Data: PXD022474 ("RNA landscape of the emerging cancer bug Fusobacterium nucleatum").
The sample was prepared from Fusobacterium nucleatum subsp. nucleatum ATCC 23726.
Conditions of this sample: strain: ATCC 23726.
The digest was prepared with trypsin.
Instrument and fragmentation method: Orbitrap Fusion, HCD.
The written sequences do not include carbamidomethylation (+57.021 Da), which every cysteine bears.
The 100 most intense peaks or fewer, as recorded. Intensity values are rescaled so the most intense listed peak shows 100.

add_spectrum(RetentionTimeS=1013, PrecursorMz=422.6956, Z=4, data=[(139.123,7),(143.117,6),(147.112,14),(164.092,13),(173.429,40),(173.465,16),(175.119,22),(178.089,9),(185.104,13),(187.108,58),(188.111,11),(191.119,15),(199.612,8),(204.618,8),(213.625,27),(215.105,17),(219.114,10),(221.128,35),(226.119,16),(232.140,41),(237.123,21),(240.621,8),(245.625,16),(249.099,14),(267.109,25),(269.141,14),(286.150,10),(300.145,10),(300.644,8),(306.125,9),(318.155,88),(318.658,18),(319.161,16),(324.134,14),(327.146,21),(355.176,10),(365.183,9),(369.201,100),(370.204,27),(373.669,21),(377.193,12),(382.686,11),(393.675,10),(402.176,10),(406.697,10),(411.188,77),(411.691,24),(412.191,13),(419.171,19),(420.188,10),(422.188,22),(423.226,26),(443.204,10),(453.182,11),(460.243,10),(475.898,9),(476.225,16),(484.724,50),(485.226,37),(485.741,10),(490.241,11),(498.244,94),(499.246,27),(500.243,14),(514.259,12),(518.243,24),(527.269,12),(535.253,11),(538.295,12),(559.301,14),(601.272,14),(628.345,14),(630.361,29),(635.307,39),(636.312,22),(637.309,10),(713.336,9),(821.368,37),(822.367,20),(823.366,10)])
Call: M[Oxidation]DRVTTFGEHEHGR
Confidence: firm
Mass error: +0.0 ppm
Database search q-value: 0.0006
Protein: Outer membrane protein transport protein, Ompp1/FadL/TodX family (HMPREF0397_0080, D5RA45)
Location: 363-376
Precursor neutral mass: 1686.753 Da
Order not shown by the fragments: M1-D2, G8-E9
Interpreted peaks:
ion	m/z
y1	175.119
y3 2+	185.104
y2	232.140
y4-H2O 2+	240.621
internal EH-H2O	249.099
internal EH	267.109
y5 2+	318.155
y5 2+ iso1	318.658
internal GEH	324.134
b3-CH4SO	355.176
y3	369.201
y3 iso1	370.204
y6-H2O 2+	373.669
y7-H2O 2+	402.176
prec-CH4SO 4+	406.697
y7 2+	411.188
y7 2+ iso1	411.691
y7 2+ iso2	412.191
b3	419.171
y12 3+	475.898
y8 2+	484.724
y8 2+ iso1	485.226
y4	498.244
y4 iso1	499.246
b4	518.243
y9 2+	535.253
b5-H2O	601.272
y5	635.307
y5 iso1	636.312
y7	821.368
y7 iso1	822.367
y7 iso2	823.366